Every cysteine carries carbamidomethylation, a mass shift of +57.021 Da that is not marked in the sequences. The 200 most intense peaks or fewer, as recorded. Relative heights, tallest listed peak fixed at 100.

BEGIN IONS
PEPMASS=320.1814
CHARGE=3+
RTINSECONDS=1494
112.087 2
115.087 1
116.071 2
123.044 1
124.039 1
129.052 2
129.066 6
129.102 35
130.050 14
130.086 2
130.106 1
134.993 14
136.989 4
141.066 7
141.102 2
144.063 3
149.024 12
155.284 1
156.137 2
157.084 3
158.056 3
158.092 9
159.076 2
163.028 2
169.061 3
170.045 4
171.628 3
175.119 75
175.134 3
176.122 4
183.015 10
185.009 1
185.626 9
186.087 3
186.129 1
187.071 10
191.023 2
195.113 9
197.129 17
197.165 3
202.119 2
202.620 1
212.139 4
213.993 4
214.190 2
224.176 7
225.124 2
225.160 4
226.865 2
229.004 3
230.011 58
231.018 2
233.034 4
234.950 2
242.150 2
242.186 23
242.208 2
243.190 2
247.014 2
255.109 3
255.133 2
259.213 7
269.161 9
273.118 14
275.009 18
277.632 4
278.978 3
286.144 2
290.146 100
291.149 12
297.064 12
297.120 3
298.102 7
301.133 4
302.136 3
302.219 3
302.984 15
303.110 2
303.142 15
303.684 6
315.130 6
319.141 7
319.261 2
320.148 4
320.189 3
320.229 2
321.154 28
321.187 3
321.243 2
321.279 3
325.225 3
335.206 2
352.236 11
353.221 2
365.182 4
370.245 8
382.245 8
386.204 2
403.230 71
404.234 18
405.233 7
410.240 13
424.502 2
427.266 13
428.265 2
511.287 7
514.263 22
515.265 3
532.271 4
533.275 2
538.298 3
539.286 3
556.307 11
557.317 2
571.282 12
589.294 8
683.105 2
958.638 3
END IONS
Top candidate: KLQGEIDR
Probability correct: 0.99
Theoretical neutral mass: 957.5243 Da
Precursor neutral mass: 957.522 Da
Fragment matches: 112.087 = R-NH3 immonium | 158.092 = y1-NH3 | 159.076 = internal-GE-CO | 169.061 = internal-GE-H2O | 175.119 = y1 | 176.122 = y1 M+1 | 185.626 = b3++ | 186.087 = internal-QG | 186.129 = b3++ M+1 | 187.071 = internal-GE | 202.119 = y3++ | 214.190 = a2 | 224.176 = b2-H2O | 225.160 = b2-NH3 | 242.150 = internal-LQ | 242.186 = b2 | 243.190 = b2 M+1 | 273.118 = y2-NH3 | 286.144 = y5-H2O++ | 290.146 = y2 | 291.149 = y2 M+1 | 297.120 = internal-QGE-H2O | 315.130 = internal-QGE | 352.236 = b3-H2O | 353.221 = b3-NH3 | 370.245 = b3 | 386.204 = y3-NH3 | 403.230 = y3 | 404.234 = y3 M+1 | 405.233 = y3 M+2 | 410.240 = b4-NH3 | 427.266 = b4 | 428.265 = b4 M+1 | 514.263 = y4-H2O | 515.265 = y4-H2O M+1 | 532.271 = y4 | 533.275 = y4 M+1 | 538.298 = b5-H2O | 539.286 = b5-NH3 | 556.307 = b5 | 571.282 = y5-H2O | 589.294 = y5

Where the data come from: The sample material stems from Homo sapiens. The proteins were cleaved with trypsin. Fragmentation technique: HCD.